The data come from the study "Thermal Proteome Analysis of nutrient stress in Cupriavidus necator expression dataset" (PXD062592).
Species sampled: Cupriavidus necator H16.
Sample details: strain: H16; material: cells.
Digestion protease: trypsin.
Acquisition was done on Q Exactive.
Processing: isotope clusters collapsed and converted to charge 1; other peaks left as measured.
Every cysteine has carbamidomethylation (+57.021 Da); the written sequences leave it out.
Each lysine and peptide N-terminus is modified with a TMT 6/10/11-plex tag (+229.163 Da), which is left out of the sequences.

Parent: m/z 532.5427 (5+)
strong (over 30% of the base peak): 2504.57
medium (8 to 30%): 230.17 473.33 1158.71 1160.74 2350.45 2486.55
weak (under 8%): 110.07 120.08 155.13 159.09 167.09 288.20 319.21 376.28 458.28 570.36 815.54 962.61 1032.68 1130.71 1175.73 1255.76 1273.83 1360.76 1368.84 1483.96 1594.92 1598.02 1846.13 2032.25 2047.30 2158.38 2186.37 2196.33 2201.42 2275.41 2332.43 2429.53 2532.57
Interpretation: LDKFGRPLLGATTKPK - 99%
PTMs: only the fixed ones
Elemental formula: C112[13C]16H216N26[15N]4O29
Calculated monoisotopic mass: 2657.6768 Da
Precursor error: +0.1 ppm
Intensity explained: 33%
Backbone bonds with an ion: 9 of 15
Residues the ladder does not order: L1-D2, G5-R6, P7-L8, G10-A11, T12-K14
Assignments:
y(2): 473.33
tag ion: 230.17
y(7): 1160.74
y(1): 376.28
b(6): 1175.73
b(14): 2186.37
y(8): 1273.83
y(14): 2201.42
b(8)-NH3: 1368.84
y(10): 1483.96
b(7)-NH3: 1255.76
b(2): 458.28
b(3): 815.54
a(14): 2158.38
b(4): 962.61
imm F: 120.08
y(5): 1032.68